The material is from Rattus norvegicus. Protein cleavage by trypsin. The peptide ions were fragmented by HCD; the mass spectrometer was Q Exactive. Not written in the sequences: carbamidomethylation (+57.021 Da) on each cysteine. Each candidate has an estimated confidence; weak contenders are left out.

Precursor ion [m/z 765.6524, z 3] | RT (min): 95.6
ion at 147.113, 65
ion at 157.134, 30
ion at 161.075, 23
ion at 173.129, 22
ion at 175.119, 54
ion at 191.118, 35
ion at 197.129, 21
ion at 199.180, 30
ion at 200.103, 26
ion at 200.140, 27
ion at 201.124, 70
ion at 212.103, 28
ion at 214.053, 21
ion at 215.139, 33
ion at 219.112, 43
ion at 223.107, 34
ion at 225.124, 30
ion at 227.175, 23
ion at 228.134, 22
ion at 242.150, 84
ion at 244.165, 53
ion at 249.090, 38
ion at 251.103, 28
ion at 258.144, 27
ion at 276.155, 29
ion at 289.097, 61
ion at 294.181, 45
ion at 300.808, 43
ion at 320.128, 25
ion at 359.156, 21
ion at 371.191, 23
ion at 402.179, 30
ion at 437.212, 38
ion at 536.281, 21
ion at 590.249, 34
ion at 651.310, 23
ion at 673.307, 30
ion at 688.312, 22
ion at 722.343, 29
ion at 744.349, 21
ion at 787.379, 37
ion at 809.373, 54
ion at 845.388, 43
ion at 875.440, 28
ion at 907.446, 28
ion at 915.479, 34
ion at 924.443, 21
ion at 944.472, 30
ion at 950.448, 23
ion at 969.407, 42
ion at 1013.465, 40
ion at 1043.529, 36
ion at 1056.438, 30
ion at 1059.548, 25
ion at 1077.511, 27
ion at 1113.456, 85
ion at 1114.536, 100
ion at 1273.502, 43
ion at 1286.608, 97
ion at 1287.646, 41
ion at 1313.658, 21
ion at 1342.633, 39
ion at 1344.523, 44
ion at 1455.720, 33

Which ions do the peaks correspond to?
y1 (147.113) | y2 (294.181) | y6 (722.343) | y7 (809.373) | y8 (969.407) | y9 (1056.438) | y10 (1113.456) | y11 (1273.502) | y12 (1344.523) | b5 (590.249) | a2 (161.075) | internal ACG (289.097) | internal TM[Oxidation]A (320.128) | internal CQL (402.179)

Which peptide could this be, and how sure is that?
GMCQLITM[Oxidation]ACGSCSNENAFK, probability 90%; else GM[Oxidation]CQLITMACGSCSNENAFK, probability 10%
Too few site-determining ions to place the modification firmly.

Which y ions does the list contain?
y1, y2, y6, y7, y8, y9, y10, y11 and y12.

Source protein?
4-aminobutyrate aminotransferase, mitochondrial (Abat, P50554), residues 154 to 173.

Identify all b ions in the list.
b5.